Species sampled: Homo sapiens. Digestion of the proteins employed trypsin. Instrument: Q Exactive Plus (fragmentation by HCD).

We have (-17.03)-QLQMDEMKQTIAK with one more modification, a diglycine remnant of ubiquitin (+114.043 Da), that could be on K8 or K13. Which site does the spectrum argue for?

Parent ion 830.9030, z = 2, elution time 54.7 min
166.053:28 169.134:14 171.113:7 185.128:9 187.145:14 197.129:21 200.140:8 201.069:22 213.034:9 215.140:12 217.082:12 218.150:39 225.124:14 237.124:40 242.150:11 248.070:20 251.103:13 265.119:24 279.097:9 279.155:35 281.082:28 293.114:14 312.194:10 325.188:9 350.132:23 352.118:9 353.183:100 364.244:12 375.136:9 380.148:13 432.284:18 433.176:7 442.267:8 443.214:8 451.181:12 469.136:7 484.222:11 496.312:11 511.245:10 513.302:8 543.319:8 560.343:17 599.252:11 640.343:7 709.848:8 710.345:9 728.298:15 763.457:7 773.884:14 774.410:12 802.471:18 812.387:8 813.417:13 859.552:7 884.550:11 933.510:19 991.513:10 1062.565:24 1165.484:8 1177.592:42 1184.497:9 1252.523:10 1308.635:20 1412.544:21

Modification at K8 explains y2 at 218.150, y4 at 432.284 and y5 at 560.343; modification at K13 does not. K8 carries the modification: (-17.03)-QLQMDEMK(+114.04)QTIAK.

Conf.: very strong
Assigned peaks:
y2	218.150
y4	432.284
y5	560.343
y6	802.471
y7	933.510
y8	1062.565
y9	1177.592
y10	1308.635
b2	225.124
b3	353.183
b4	484.222
b5	599.252
b6	728.298
y2-H2O	200.140
y5-NH3	543.319
y11-H2O++	709.848
y11-NH3++	710.345
a2	197.129
a3	325.188
int(QMD)	375.136